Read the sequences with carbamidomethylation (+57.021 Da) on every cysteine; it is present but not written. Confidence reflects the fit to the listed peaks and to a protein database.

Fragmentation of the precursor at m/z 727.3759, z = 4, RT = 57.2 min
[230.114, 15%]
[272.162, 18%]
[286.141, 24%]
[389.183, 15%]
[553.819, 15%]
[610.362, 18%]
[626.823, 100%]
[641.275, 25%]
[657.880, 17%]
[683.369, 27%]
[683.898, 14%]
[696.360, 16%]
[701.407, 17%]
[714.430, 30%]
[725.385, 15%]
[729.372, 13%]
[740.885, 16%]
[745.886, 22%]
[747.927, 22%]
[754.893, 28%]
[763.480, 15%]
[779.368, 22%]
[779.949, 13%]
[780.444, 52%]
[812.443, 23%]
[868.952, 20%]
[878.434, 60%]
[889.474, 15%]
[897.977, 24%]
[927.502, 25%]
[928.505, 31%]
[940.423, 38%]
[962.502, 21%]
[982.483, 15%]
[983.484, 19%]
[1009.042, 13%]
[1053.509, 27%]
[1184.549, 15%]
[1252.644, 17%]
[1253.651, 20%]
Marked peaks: 701.41: y5 | 927.50: y7 +PE | 1252.64: y10 +PNN | 626.82: y10²⁺ | 683.37: y11²⁺ +I | 740.89: y12²⁺ +D | 286.14: b3 +GID | 812.44: y6-H2O | 696.36: b7-NH3 | 1253.65: y10+i
First choice: GIDVQTVSHVINYDIPNNPELYIHR (90%)
Calculated monoisotopic mass: 2905.4723 Da
Bond coverage: 6 of 24
Protein match: DEAD-box ATP-dependent RNA helicase 34 (RH34, Q9C8J1)
Protein positions: 324-348
Species: Arabidopsis thaliana
Residues the ladder does not order: G1-D3, V4-Y13, P16-N18, P19-E20, L21-R25

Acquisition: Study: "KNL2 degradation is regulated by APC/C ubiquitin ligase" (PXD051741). Sample from Arabidopsis thaliana. The study asks how the kinetochore protein KNL2 is degraded in Arabidopsis and tests the role of the APC/C ubiquitin ligase. Tagged KNL2 was affinity-purified from Arabidopsis suspension cells, and the co-purified proteins were identified by gel-based LC-MS/MS to find interaction partners, including ubiquitin-pathway proteins. The sample: extract: IgG bead affinity purification, in-gel tryptic digest. Protein cleavage by trypsin. Source instrument: maXis.